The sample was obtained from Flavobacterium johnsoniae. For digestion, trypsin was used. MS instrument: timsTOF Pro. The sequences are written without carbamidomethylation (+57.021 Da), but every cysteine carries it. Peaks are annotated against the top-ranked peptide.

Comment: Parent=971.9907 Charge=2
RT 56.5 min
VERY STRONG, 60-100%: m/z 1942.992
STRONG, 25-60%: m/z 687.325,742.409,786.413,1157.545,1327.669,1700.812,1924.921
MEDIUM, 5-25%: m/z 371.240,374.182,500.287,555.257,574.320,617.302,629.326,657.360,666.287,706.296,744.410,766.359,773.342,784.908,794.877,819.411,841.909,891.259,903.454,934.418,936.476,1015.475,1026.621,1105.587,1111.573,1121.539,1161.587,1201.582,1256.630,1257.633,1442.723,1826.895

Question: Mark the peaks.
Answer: y3 = 371.240, y4 = 500.287, y5 = 629.326, y6 = 742.409, y9 = 1157.545, y10 = 1256.630, y11 = 1327.669, y14 = 1700.812, b6 = 687.325, b7 = 786.413, b9 = 1015.475, y14-H2O^2 = 841.909, y10 M+1 = 1257.633

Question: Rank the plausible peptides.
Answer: IELMEAVDNWIEEPVR - 0.99

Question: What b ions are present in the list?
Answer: b6, b7 and b9.

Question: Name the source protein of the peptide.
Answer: Elongation factor Tu (tuf, A5FIJ9), residues 190 to 205.

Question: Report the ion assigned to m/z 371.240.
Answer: m/z 371.240, ion y3, the last 3 residues (PVR), charge 1+.